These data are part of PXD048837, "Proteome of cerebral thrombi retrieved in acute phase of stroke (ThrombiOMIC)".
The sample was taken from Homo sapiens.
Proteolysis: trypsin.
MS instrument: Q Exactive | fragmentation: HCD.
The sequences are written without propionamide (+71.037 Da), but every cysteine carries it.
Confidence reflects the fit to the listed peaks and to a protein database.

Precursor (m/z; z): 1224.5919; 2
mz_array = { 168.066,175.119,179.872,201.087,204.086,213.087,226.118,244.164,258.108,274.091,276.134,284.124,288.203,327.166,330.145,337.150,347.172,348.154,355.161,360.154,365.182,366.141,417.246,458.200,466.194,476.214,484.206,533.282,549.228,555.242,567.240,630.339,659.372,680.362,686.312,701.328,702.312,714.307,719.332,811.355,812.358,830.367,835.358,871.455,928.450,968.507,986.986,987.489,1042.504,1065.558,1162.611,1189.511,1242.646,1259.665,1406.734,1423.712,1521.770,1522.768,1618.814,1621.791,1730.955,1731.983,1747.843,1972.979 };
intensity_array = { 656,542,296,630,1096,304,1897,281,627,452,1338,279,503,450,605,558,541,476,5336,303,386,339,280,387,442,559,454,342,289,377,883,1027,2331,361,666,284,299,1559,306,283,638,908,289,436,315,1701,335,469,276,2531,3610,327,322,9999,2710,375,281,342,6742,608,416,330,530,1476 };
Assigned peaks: y1 +R = 175.119, y2 +L = 288.203, y3 +Q(deam) = 417.246, y5 +LE = 659.372, y7 +PD = 871.455, y8 +P = 968.507, y9 +P = 1065.558, y10 +P = 1162.611, y11 +P = 1259.665, y11(2+) = 630.339, y12 +F = 1406.734, y13 +D = 1521.770, y14 +P = 1618.814, y15 +E = 1747.843, y17 +PQ = 1972.979, y17(2+) = 986.986, b2 +EA = 201.087, b3 +F = 348.154, b4 +Q = 476.214, b6 +PQ = 701.328, b7 +E = 830.367, b10 +PDF = 1189.511, y11-17 = 1242.646, y18-17(2+) = 1042.504, b3-18 = 330.145, b4-18 = 458.200, b7-18 = 812.358, int PD = 213.087, int QP = 226.118, int QE = 258.108, int FQ = 276.134, int PQE-18 = 337.150, int AFQ = 347.172, int PQE = 355.161, int PDF = 360.154, int PQEPD = 567.240, int PQEPDF = 714.307, y17(2+) M+1 = 987.489, y13 M+1 = 1522.768
Shortlist:
#1 EAFQPQEPDFPPPPPDLEQ(deam)LR [99%]
Molecular formula: C112H162N26O36 | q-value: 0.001 | From protein: Vinculin (VCL, P18206) | Taxon: Homo sapiens